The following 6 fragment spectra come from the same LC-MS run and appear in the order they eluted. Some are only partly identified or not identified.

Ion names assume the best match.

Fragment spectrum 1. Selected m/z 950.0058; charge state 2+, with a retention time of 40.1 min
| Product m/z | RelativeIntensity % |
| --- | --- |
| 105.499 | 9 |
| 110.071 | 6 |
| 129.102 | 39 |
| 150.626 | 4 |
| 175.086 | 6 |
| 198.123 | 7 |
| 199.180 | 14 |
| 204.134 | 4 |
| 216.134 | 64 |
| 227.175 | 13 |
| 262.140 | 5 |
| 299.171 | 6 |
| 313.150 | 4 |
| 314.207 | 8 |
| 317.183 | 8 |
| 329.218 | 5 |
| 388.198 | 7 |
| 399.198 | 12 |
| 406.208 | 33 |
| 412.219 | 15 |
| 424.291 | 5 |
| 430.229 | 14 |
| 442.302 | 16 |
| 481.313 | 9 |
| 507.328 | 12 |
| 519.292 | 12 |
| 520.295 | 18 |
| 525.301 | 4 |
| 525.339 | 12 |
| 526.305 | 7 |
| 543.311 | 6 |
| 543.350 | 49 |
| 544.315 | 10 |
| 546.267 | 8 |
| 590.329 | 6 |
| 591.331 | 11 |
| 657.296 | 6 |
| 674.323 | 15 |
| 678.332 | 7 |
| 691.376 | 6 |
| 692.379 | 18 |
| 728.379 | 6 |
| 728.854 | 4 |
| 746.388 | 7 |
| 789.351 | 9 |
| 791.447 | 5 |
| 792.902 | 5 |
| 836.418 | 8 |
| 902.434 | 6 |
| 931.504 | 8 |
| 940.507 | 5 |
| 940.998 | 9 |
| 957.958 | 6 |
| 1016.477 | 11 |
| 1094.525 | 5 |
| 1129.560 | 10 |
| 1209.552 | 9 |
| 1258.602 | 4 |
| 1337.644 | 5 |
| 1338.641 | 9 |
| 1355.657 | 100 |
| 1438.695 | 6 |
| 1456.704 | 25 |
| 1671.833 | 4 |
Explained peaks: y2+ +DK at 262.140; y3+ +H at 399.198; y4+ +F at 546.267; y5+ +Q at 674.323; y6+ +D at 789.351; y7+ +L at 902.434; y8+ +N at 1016.477; y9+ +L at 1129.560; y10+ +E at 1258.602; y11+ +P at 1355.657; y11++ at 678.332; y12+ +T at 1456.704; y12++ at 728.854; y13++ +K at 792.902; y14+ +S at 1671.833; y14++ at 836.418; b2+ +LL at 227.175; b3+ +S at 314.207; b4+ +K at 442.302; b5+ +T at 543.350; y1-H2O+ at 129.102; y5-NH3+ at 657.296; y11-H2O+ at 1337.644; y11-NH3+ at 1338.641; y12-H2O+ at 1438.695; b4-H2O+ at 424.291; b5-H2O+ at 525.339; a2+ at 199.180; prec-NH3++ at 940.998; SK-H2O internal at 198.123; SK internal at 216.134; SKT-H2O internal at 299.171; SKT internal at 317.183; LSK internal at 329.218; H immonium at 110.071
Peptide call: LLSKTPELNLDQFHDK selected as M+1, probability 0.99

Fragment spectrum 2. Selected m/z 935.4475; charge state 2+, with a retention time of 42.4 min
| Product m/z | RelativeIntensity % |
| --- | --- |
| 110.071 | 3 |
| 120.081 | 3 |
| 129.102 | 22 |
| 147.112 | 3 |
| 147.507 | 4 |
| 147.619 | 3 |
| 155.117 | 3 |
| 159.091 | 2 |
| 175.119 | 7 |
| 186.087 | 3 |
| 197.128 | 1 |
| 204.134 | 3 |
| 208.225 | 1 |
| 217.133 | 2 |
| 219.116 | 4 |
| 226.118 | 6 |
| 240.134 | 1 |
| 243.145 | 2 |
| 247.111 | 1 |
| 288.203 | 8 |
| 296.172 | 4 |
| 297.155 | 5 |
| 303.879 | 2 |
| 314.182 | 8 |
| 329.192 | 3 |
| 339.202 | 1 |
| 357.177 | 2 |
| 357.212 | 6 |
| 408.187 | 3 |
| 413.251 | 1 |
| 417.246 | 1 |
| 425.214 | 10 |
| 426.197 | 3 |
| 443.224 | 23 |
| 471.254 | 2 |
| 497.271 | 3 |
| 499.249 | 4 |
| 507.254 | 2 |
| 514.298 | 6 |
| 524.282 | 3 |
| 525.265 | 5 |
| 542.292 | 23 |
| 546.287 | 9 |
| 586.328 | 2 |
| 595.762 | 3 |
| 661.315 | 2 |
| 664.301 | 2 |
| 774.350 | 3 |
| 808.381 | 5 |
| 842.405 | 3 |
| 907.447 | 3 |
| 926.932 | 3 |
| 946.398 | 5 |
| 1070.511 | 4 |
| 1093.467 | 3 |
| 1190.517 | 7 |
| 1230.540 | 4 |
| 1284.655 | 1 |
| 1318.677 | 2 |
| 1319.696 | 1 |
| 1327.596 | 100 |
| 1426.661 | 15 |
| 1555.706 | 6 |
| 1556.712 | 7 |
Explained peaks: y1+ +R at 175.119; y2+ +L at 288.203; y3+ +E at 417.246; y4+ +E at 546.287; y5+ +D at 661.315; y6+ +F at 808.381; y7+ +V at 907.447; y8+ +Y at 1070.511; y9+ +C[Carbamidomethyl] at 1230.540; y10+ +P at 1327.596; y10++ at 664.301; y11+ +V at 1426.661; y12+ +E at 1555.706; y13++ +K at 842.405; b2+ +AN at 186.087; b3+ +K at 314.182; b4+ +E at 443.224; b5+ +V at 542.292; b3-H2O+ at 296.172; b3-NH3+ at 297.155; b4-H2O+ at 425.214; b4-NH3+ at 426.197; b5-H2O+ at 524.282; b5-NH3+ at 525.265; a5+ at 514.298; VP internal at 197.128; NK internal at 243.145; KEV-H2O internal at 339.202; KEV internal at 357.212; NKEV internal at 471.254; F immonium at 120.081; y12+ M+1 at 1556.712
Peptide call: ANKEVPC[Carbamidomethyl]YVFDEELR selected as M+1, probability 0.99

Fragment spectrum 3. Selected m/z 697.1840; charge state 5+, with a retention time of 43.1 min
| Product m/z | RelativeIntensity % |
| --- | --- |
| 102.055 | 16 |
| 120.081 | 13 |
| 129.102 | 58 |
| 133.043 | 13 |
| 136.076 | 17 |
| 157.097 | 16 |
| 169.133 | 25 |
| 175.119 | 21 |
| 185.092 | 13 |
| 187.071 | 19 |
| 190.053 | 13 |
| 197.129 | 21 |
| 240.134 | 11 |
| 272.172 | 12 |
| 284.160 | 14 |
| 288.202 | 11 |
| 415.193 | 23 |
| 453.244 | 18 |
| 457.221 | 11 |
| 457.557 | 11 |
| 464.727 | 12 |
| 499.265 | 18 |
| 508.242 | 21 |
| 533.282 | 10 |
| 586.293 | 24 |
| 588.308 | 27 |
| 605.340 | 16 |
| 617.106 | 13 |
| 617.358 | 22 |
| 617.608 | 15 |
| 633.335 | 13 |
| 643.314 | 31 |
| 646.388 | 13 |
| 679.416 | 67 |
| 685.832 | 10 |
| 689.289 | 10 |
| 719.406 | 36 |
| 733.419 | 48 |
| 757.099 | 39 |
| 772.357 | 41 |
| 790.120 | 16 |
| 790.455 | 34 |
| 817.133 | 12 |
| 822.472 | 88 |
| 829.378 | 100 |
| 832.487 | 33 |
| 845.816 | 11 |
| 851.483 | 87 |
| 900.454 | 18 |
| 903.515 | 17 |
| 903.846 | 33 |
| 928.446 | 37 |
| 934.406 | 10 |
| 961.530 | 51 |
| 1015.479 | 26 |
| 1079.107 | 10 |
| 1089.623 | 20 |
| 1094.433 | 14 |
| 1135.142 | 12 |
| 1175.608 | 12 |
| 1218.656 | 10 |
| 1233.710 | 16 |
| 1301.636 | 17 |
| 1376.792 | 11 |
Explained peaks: y1+ +R at 175.119; y2+ +L at 288.202; y6+ at 646.388; y7+ +S at 733.419; y8+ +V at 832.487; y9+ +E at 961.530; y10+ +K at 1089.623; y11+ +E at 1218.656; y20+++ at 719.406; y21++ +I at 1135.142; y21+++ at 757.099; y22+++ +V at 790.120; y23+++ +P at 822.472; y24+++ +S at 851.483; y26+++ +GV at 903.515; b5+ at 499.265; b6+ +S at 586.293; b7+ +G at 643.314; b8+ +E at 772.357; b9+ +G at 829.378; b9++ at 415.193; b10+ +V at 928.446; b10++ at 464.727; b11+ +S at 1015.479; b11++ at 508.242; a10+ at 900.454; GV-CO internal at 129.102; GV internal at 157.097; PV-CO internal at 169.133; SP internal at 185.092; GE internal at 187.071; PV internal at 197.129; VSP internal at 284.160; E immonium at 102.055; y22+++ M+1 at 790.455; y26+++ M+1 at 903.846
Peptide call: RSPGTSGEGVSPVITVRPVNVTAEKEVSTGTVLR selected as M+2, probability 0.98

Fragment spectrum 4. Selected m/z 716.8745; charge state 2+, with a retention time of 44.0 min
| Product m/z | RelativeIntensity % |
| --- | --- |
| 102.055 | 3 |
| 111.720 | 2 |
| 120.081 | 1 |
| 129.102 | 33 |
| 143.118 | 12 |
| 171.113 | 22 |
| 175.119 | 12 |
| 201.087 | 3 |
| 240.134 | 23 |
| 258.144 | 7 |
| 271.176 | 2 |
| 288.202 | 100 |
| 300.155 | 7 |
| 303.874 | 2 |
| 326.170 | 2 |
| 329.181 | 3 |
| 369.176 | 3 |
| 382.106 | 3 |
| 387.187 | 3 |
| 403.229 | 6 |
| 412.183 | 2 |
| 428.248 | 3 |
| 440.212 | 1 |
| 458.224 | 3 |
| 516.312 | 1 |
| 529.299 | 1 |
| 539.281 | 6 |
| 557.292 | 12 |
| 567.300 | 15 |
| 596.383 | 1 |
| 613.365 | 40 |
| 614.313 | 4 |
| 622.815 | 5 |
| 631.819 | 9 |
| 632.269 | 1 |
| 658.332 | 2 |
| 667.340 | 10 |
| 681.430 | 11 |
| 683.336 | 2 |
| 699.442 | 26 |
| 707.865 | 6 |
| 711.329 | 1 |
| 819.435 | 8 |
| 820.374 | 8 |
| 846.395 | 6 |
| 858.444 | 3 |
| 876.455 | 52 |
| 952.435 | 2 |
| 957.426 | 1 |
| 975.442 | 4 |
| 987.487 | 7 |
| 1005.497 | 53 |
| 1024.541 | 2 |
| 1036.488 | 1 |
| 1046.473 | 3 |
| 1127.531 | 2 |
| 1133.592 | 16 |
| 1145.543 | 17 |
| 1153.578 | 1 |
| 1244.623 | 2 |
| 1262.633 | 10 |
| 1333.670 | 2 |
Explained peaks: y1+ +R at 175.119; y2+ +L at 288.202; y8+ at 876.455; y12+ at 1333.670; y12++ at 667.340; b5+ at 557.292; b8+ +SMA at 846.395; b9+ +E at 975.442; b10+ +A at 1046.473; b11+ +V at 1145.543; y2-NH3+ at 271.176; y8-H2O+ at 858.444; y12-H2O++ at 658.332; b5-H2O+ at 539.281; b9-H2O+ at 957.426; b11-H2O+ at 1127.531; a5+ at 529.299; prec-H2O++ at 707.865; EAV internal at 300.155; SQL internal at 329.181; Q[Deamidated]SQL internal at 458.224; E immonium at 102.055
Peptide call: VQ[Deamidated]SQLSMAEAVLR, probability 0.80; or VQSQ[Deamidated]LSMAEAVLR, probability 0.15

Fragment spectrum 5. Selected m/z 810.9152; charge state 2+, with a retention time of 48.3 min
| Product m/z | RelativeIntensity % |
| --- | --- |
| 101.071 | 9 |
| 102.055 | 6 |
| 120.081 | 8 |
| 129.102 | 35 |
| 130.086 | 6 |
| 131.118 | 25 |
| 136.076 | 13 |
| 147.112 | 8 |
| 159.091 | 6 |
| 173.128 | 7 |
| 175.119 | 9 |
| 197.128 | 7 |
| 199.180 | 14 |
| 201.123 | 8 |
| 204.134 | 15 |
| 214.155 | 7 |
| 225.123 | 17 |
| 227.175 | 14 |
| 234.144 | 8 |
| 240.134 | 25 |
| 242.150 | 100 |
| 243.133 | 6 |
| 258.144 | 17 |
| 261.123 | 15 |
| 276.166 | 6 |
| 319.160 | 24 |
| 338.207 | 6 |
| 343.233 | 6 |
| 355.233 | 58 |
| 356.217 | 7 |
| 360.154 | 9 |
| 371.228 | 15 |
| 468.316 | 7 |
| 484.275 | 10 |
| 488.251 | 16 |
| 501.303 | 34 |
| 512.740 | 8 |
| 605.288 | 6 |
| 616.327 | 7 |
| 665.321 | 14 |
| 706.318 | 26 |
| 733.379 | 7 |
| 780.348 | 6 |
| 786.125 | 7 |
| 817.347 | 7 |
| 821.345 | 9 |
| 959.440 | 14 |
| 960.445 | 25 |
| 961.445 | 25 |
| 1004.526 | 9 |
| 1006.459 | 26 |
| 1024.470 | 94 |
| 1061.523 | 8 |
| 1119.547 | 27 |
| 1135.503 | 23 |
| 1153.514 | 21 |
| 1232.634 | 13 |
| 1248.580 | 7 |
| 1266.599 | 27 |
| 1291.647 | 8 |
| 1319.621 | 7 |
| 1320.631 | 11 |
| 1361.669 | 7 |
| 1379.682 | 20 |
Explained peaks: y1+ +K at 147.112; y2+ +G at 204.134; y3+ +D at 319.160; y5+ +KW[Dioxidation] at 665.321; y6+ +D at 780.348; y8+ +PF at 1024.470; y8++ at 512.740; y9+ +E at 1153.514; y10+ +L at 1266.599; y11+ +L at 1379.682; b2+ +LQ at 242.150; b3+ +L at 355.233; b4+ +L at 468.316; y1-H2O+ at 129.102; y1-NH3+ at 130.086; y8-H2O+ at 1006.459; y9-H2O+ at 1135.503; y10-H2O+ at 1248.580; y11-H2O+ at 1361.669; b2-NH3+ at 225.123; b3-NH3+ at 338.207; a2+ at 214.155; LL-CO internal at 199.180; LL internal at 227.175; LE internal at 243.133; LLE internal at 356.217; PFD internal at 360.154; QLLE internal at 484.275; PFDK internal at 488.251; PFDKW[Dioxidation] internal at 706.318; PFDKW[Dioxidation]D internal at 821.345; Q immonium at 101.071; E immonium at 102.055; F immonium at 120.081; W immonium at 159.091
Peptide call: LQLLEPFDKW[Dioxidation]DGK, probability 0.80

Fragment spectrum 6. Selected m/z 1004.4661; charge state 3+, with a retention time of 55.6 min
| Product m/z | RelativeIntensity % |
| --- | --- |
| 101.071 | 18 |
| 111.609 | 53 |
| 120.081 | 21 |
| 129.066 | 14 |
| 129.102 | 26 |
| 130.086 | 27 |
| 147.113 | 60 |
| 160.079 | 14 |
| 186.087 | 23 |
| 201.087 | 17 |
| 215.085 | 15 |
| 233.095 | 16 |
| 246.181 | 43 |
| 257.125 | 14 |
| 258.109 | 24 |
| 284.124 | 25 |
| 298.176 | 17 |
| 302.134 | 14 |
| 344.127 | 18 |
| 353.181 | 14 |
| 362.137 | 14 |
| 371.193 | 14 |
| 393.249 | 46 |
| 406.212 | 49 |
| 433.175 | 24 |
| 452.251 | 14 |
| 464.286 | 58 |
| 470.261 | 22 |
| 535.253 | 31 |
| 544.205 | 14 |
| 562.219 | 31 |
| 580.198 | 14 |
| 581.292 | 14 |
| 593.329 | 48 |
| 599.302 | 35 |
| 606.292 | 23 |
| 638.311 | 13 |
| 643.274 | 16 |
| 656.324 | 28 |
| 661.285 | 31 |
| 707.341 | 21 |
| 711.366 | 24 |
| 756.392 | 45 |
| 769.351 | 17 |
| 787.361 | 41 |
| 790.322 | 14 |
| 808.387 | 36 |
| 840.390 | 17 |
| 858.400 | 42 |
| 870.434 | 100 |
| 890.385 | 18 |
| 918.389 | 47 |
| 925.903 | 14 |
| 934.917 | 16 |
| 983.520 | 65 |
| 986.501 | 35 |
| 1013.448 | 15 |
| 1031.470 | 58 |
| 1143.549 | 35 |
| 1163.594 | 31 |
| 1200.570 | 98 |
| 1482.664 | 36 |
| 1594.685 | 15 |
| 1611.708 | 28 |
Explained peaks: y1+ +K at 147.113; y2+ +V at 246.181; y3+ +F at 393.249; y4+ +A at 464.286; y5+ +E at 593.329; y6+ +Y at 756.392; y7+ +N at 870.434; y8+ +I at 983.520; y9+ +C[Carbamidomethyl] at 1143.549; y10+ +G at 1200.570; y13+ +D[Dehydrated]AN at 1482.664; y14+ +E at 1611.708; b2+ +MT at 233.095; b3+ +E at 362.137; b4+ +A at 433.175; b5+ +E at 562.219; b6+ +V at 661.285; b7+ +E at 790.322; b8+ +Q at 918.389; b9+ +L at 1031.470; y1-H2O+ at 129.102; y1-NH3+ at 130.086; y14-NH3+ at 1594.685; y16-NH3++ at 890.385; y17-NH3++ at 925.903; b2-H2O+ at 215.085; b3-H2O+ at 344.127; b5-H2O+ at 544.205; b6-H2O+ at 643.274; AG internal at 129.066; GQ internal at 186.087; EA internal at 201.087; AGQ internal at 257.125; EQ internal at 258.109; TEA-H2O internal at 284.124; TEA internal at 302.134; EQL-H2O internal at 353.181; EQL internal at 371.193; VEQL internal at 470.261; Q immonium at 101.071; F immonium at 120.081
Peptide call: MTEAEVEQLLAGQED[Dehydrated]ANGC[Carbamidomethyl]INYEAFVK, probability 0.85

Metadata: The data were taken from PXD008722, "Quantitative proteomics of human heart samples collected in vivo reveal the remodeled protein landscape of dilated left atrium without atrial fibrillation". Taxon: Homo sapiens. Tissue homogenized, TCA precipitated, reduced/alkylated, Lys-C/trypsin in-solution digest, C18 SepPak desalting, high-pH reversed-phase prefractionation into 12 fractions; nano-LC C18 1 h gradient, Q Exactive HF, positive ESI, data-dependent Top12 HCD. Conditions of this sample: material: right atrium biopsy; clinical group: mitral valve regurgitation; fraction: 12. Cleaved with trypsin. Precursors were fragmented using HCD.